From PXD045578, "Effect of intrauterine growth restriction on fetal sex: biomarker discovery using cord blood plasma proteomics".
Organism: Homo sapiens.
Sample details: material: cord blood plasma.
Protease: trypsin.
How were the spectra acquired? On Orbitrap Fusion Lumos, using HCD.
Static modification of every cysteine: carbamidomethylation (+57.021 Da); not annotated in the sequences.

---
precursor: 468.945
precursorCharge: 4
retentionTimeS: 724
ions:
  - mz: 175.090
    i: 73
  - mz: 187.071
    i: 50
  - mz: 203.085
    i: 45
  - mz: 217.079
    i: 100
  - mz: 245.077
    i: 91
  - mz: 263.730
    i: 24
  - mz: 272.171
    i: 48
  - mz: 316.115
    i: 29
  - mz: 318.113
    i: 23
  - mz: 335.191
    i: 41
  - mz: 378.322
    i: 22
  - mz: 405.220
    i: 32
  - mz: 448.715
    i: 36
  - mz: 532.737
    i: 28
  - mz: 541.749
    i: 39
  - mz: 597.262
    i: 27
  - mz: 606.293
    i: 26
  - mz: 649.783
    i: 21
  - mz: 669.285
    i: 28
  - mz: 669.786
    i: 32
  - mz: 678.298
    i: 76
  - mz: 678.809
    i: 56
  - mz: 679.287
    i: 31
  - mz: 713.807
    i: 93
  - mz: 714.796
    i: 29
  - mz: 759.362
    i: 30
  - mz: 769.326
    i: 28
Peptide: MADEAGSEADHEGTHSTK
Certainty: secure
Formula: C73H113N23O33S; Theoretical neutral mass: 1871.7592 Da; Matched intensity: 68%; Backbone bonds with an ion: 9 of 17; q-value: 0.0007; Protein: Fibrinogen alpha chain (FGA, P02671); Location: 603-620; Neutral mass: 1871.751 Da; Residues whose order the peaks leave open: M1-A2, S7-E8, A9-D10, E12-H15, S16-K18
Peak assignments: a2 175.090, internal-AD 187.071, b2 203.085, internal-DE 245.077, internal-ADE 316.115, b3 318.113, y3 335.191, y8++ 448.715, y10-H2O++ 532.737, y10++ 541.749, y11-H2O++ 597.262, y12++ 649.783, y13-H2O++ 669.285, y13-NH3++ 669.786, y13++ 678.298, y14++ 713.807, y7 759.362, y15-H2O++ 769.326